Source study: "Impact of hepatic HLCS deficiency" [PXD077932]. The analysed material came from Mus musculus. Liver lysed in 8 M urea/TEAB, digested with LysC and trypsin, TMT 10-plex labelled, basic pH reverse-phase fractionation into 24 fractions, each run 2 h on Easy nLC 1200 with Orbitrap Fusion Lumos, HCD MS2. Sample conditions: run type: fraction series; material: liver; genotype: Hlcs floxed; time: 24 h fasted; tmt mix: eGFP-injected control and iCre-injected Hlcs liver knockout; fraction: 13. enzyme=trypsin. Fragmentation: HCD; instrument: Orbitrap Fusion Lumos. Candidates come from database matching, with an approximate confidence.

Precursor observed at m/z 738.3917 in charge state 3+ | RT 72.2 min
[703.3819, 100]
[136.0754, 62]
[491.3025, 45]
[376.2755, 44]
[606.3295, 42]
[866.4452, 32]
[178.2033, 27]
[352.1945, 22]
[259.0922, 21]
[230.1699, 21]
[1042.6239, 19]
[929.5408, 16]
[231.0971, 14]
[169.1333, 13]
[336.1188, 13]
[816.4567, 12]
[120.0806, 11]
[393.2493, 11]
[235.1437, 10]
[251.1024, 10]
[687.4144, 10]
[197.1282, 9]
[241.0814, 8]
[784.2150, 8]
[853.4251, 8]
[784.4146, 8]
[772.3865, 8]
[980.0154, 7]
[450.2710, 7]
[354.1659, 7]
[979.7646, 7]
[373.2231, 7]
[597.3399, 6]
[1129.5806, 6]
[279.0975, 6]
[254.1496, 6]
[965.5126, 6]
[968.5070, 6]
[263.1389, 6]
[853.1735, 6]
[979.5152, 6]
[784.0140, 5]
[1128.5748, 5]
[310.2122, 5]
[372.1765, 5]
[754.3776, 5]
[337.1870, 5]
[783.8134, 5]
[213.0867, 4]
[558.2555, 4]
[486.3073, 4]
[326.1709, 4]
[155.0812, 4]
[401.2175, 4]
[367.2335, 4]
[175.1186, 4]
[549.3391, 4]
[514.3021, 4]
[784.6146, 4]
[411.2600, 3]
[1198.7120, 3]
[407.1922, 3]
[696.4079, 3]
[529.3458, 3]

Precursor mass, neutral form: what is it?
It is 2212.153 Da, since (m/z − 1.00728) × 3 gives that value.

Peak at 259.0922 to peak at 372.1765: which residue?
The gap comes to 113.0843. The residue that fits is leucine or isoleucine (L/I), residue mass 113.0841.

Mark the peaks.
120.08 F immonium, 136.08 Y immonium, 155.08 int. GP, 169.13 int. PV-28, 197.13 int. PV, 213.09 int. PD, 230.17 tag ion, 231.10 a2, 235.14 int. VY-28, 241.08 b2-18, 254.15 int. GPV, 259.09 b2, 263.14 int. VY, 310.21 int. PVL, 352.19 y4(2+), 354.17 b3-18, 367.23 int. GPVL, 372.18 b3, 376.28 y1, 401.22 int. FGPV, 411.26 int. PVLT, 491.30 y2, 558.26 b5-18, 606.33 y3, 703.38 y4, 754.38 b7-18, 772.39 b7, 866.45 y5, 965.51 y6, 968.51 b9-18, 1128.57 y7, 1129.58 y7 M+1

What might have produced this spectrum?
EEIFGPVLTVYVYPDDK[TMT6plex] - very high